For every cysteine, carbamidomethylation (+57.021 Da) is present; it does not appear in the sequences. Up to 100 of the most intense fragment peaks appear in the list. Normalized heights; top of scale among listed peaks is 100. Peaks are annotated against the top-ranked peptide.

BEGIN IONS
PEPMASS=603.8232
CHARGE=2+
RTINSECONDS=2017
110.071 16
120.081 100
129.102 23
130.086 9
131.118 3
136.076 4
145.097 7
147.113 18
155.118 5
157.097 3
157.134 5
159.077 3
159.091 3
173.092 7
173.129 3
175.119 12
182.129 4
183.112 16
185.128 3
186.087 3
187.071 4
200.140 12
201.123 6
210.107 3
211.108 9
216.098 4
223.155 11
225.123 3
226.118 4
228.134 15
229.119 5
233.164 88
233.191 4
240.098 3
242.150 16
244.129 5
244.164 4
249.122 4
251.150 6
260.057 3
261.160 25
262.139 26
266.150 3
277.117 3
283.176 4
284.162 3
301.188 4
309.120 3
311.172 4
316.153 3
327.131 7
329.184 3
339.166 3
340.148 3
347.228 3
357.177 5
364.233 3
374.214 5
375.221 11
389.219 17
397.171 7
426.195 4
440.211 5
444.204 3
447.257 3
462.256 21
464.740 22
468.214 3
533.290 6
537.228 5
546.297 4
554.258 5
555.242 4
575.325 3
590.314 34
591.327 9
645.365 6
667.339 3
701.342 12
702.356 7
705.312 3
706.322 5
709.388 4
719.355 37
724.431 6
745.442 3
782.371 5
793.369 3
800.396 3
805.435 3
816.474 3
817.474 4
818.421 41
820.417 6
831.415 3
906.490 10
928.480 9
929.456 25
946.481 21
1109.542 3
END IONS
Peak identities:
147.113 → y1 +K
262.139 → y2 +D
375.221 → y3 +I
462.256 → y4 +S
533.290 → y5 +A
590.314 → y6 +G
719.355 → y7 +E
818.421 → y8 +V
946.481 → y9 +Q
261.160 → b2 +FL
389.219 → b3 +Q
129.102 → y1-H2O
130.086 → y1-NH3
244.129 → y2-H2O
701.342 → y7-H2O
929.456 → y9-NH3
464.740 → y9-H2O²⁺
928.480 → b9-NH3
233.164 → a2
159.077 → int. AS
173.129 → int. SI-CO
183.112 → int. SI-H2O
187.071 → int. EG
200.140 → int. QV-CO
201.123 → int. SI
211.108 → int. VE-H2O
216.098 → int. GAS
228.134 → int. QV
229.119 → int. VE
242.150 → int. LQ
329.184 → int. GASI
339.166 → int. QVE-H2O
357.177 → int. QVE
120.081 → imm(F)
Possible peptides:
1) FLQVEGASIDK [confident, 99%]
Mods: none | Monoisotopic mass: 1205.6292 Da | Matched intensity: 68% | Backbone bonds with an ion: 9 of 10 | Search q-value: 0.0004 | Precursor neutral mass: 1205.632 Da | Order taken from the database: F1-L2

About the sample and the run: For digestion, trypsin was used. Tandem mass spectra were obtained on Q Exactive by means of HCD fragmentation.